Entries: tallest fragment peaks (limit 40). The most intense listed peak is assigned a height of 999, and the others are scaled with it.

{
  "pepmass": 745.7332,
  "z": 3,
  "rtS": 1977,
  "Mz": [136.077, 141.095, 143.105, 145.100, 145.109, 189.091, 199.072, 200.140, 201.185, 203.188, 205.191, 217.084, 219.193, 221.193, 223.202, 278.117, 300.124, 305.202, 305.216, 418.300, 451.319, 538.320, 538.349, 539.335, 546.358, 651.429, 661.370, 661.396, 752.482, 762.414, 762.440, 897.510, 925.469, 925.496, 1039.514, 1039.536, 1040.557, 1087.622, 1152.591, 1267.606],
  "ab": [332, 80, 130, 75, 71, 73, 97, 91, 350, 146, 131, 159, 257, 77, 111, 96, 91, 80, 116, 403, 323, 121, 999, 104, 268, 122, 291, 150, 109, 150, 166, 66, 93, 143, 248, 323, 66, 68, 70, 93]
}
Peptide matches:
- [+304.2054]-LQDTYNLDTDTISK[+304.2054], confident, 99%
Modifications: an iTRAQ 8-plex tag on the N-terminus and an iTRAQ 8-plex tag on K14
Chemical formula: C83[13C]14H159N23[15N]2O34
Intensity explained: 54%
Bond coverage: 10 of 13
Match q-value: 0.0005
From protein: Prolyl 4-hydroxylase subunit alpha-1 (P4HA1, A0ABI7YME2)
Position in protein: 137-150
Precursor neutral mass: 2234.178 Da
Labelled peaks:
- 538.349: y2
- 418.300: b1
- 136.077: imm. Y
- 451.319: y1
- 1039.536: b6
- 661.370: b3
- 546.358: b2
- 762.440: b4
- 217.084: internal-DT
- 925.496: b5
- 651.429: y3
- 752.482: y4
- 199.072: internal-DT-H2O

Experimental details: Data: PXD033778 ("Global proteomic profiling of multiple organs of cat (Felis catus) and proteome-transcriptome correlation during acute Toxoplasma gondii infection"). Sample source (organism): Felis catus. Sample conditions: time: 7 days post-infection. Proteins were cut into peptides with trypsin. Recorded on TripleTOF 5600.